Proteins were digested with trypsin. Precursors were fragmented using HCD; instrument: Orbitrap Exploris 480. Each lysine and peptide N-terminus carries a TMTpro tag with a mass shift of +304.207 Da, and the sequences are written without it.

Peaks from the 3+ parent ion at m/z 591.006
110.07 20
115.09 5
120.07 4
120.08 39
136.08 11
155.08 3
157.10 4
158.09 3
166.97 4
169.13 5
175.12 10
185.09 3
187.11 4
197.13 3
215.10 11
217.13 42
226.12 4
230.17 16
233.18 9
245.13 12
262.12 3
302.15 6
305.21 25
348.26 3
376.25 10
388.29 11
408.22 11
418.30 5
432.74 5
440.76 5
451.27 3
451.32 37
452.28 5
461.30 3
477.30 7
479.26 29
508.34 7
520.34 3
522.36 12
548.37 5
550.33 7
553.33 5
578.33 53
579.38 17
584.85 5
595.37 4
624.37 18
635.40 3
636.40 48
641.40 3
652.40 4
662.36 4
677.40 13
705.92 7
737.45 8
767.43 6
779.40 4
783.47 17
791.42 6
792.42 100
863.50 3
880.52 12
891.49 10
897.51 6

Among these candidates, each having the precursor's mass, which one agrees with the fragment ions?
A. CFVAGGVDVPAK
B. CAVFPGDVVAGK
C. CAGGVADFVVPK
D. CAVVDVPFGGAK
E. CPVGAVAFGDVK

Selected: D, CAVVDVPFGGAK. Tally of matched b and y ions: 3 for A, 6 for B, 4 for C, 13 for D and 2 for E.

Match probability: 0.99
Annotated peaks: imm. F 120.08, internal-VP-CO 169.13, internal-VD-CO 187.11, internal-VP 197.13, internal-VD 215.10, internal-PF-CO 217.13, internal-PF 245.13, internal-FGG 262.12, internal-PFG 302.15, cleaved tag 305.21, b1 408.22, y6 2+ 440.76, a2 451.27, y1 451.32, b2 479.26, y2 522.36, a3 550.33, b3 578.33, y3 579.38, y4 636.40, b4 677.40, y5 783.47, b5 792.42, y6-NH3 863.50, y6 880.52, b6 891.49